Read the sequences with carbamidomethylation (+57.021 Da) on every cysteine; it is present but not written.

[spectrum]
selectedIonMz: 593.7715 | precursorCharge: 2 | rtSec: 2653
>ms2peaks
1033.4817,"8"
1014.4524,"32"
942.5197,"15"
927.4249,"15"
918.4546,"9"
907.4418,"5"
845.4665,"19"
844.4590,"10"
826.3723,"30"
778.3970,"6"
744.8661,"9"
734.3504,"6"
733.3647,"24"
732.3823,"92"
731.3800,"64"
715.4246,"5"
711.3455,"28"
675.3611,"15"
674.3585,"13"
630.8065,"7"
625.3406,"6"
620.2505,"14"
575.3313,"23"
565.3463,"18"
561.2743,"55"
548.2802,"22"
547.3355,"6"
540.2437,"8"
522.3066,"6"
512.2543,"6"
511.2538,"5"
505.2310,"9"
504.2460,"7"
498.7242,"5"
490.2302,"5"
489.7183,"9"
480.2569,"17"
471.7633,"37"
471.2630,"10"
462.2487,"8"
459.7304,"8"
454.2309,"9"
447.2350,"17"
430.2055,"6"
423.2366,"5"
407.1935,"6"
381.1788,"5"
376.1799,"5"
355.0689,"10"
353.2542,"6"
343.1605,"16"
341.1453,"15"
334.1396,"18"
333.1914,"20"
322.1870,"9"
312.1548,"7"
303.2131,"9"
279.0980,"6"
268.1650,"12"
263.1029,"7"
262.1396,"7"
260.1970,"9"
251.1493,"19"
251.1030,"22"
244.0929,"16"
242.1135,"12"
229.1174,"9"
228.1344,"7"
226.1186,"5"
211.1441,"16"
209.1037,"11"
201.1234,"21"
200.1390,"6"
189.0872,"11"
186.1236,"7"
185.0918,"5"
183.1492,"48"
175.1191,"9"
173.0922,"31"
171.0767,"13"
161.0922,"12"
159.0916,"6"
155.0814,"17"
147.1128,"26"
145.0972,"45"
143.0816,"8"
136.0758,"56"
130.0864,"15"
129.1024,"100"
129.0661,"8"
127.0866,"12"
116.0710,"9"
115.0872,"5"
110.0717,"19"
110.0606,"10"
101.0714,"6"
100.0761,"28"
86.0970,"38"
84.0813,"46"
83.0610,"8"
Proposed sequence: ATSTDYTNWK, secure
Modifications: none
Calculated mass: 1185.5302 Da
Cleavages seen: 8 of 9
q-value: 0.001
Source protein: Uncharacterized protein (PBR_0146, D8DXW1)
Location: 454-463
Residues whose order the peaks leave open: A1-T2
Peak labels:
y1-H2O	129.1024
Y immonium	136.0758
K-NH3 immonium	84.0813
a2	145.0972
y8	1014.4524
b2	173.0922
y6	826.3723
y5	711.3455
y1	147.1128
y4	548.2802
y2	333.1914
b2-H2O	155.0814
y3	447.2350
b4-H2O	343.1605
y7	927.4249
y1-NH3	130.0864
b3-H2O	242.1135
W immonium	159.0916
y3-NH3	430.2055
y8-H2O(2+)	498.7242

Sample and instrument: Source species: Segatella baroniae B14. Sample details: strain: B14; material: cells; medium: M2-B. The proteins were cleaved with trypsin. These are HCD spectra acquired on Q Exactive HF.